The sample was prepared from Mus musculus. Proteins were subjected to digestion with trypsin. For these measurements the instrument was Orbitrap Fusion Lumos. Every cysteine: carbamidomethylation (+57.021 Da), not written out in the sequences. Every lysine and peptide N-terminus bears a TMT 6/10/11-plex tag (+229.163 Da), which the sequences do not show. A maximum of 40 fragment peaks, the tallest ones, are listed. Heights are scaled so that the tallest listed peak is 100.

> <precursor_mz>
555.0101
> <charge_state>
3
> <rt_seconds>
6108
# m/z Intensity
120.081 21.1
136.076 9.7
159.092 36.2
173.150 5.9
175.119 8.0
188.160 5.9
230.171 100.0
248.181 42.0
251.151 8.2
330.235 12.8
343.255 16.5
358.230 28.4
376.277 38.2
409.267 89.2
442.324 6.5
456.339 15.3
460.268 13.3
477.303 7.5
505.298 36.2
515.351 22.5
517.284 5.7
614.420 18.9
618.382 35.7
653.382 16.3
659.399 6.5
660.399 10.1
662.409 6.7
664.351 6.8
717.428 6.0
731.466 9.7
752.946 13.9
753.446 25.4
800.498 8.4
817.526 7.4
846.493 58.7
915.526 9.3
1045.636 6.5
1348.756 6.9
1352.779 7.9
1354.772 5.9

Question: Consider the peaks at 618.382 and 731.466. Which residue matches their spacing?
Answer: A residue mass of 113.084, that of leucine or isoleucine (L/I), matches the observed gap of 113.084.

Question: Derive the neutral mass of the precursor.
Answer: That works out to 1662.008 Da: (m/z − 1.00728) × 3.

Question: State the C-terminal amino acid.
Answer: Residue: lysine (K).

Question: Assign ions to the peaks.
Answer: [(230.171, "intact tag"), (409.267, "y4^2"), (846.493, "b5"), (376.277, "y1"), (505.298, "b2"), (159.092, "imm(W)"), (618.382, "b3"), (358.230, "b1"), (515.351, "y2-NH3"), (120.081, "imm(F)"), (614.420, "y3-NH3"), (330.235, "a1"), (731.466, "b4"), (915.526, "y5-NH3"), (800.498, "y4-NH3"), (477.303, "a2"), (817.526, "y4"), (1045.636, "y6")]

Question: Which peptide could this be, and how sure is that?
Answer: QFLIDWVRK (prob. 99%)

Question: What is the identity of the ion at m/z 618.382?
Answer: Peak m/z 618.382 -> b3: the first 3 residues (QFL), charge 1+.

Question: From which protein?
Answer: ATP-dependent RNA helicase DHX29 (Dhx29, Q6PGC1), residues 379 to 387.

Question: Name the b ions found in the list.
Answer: b1, b2, b3, b4 and b5.

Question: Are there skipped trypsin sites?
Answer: 1 altogether: after R8.